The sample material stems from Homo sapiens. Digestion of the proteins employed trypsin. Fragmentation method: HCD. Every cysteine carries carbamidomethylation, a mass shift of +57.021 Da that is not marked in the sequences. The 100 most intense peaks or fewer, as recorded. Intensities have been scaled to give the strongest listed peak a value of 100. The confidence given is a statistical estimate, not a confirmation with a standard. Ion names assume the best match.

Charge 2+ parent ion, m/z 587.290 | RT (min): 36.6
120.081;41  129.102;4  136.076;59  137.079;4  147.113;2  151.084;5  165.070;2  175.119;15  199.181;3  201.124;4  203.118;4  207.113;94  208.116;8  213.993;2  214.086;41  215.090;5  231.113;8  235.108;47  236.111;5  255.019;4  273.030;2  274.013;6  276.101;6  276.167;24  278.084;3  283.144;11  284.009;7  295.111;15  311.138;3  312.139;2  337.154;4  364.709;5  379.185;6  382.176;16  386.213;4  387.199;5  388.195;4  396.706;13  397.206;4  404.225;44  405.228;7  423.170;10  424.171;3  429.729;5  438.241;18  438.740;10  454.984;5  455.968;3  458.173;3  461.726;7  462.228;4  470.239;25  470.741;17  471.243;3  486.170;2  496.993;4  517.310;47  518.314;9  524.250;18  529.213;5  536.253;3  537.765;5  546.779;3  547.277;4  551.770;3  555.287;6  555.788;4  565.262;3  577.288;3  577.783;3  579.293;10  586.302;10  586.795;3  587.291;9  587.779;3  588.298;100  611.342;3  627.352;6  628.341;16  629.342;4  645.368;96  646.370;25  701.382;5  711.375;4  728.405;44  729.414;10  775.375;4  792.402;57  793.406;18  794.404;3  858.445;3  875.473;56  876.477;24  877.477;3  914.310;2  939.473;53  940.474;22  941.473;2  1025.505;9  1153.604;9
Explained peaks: y1 175.119 | y2 276.167 | y3 404.225 | y4 517.310 | y5 645.368 | y6 792.402 | y6^2 396.706 | y7 939.473 | y7^2 470.239 | y8^2 551.770 | b2 235.108 | b3 382.176 | b4 529.213 | y3-H2O 386.213 | y3-NH3 387.199 | y5-H2O 627.352 | y5-NH3 628.341 | y6-CH4SO 728.405 | y6-NH3 775.375 | y6-CH4SO^2 364.709 | y6-NH3^2 388.195 | y7-CH4SO 875.473 | y7-CH4SO^2 438.241 | y7-NH3^2 461.726 | a2 207.113 | p-CH4SO^2 555.287 | p^2 587.291 | M(+15.99)Q internal 276.101 | YF-CO internal 283.144 | FM(+15.99) internal 295.111 | YF internal 311.138 | FM(+15.99)Q internal 423.170 | YFM(+15.99) internal 458.173 | FM(+15.99)QL internal 536.253 | imm(F) 120.081 | imm(Y) 136.076 | imm(Y) M+1 137.079 | a2 M+1 208.116 | b2 M+1 236.111 | y6^2 M+1 397.206 | y3 M+1 405.228 | FM(+15.99)Q internal M+1 424.171 | y7-CH4SO^2 M+1 438.740 | y7-NH3^2 M+1 462.228 | y7^2 M+1 470.741 | y7^2 M+2 471.243 | y4 M+1 518.314 | p-CH4SO^2 M+1 555.788 | y5-NH3 M+1 629.342 | y5 M+1 646.370 | y6-CH4SO M+1 729.414 | y6 M+1 793.406 | y6 M+2 794.404 | y7-CH4SO M+1 876.477 | y7-CH4SO M+2 877.477 | y7 M+1 940.474 | y7 M+2 941.473
Interpretation: AYFM(+15.99)QLQTR (99%)
Calculated mass: 1172.5648 Da
Bond coverage: 8 of 8
Precursor neutral mass: 1172.565 Da
Residues the ladder does not order: none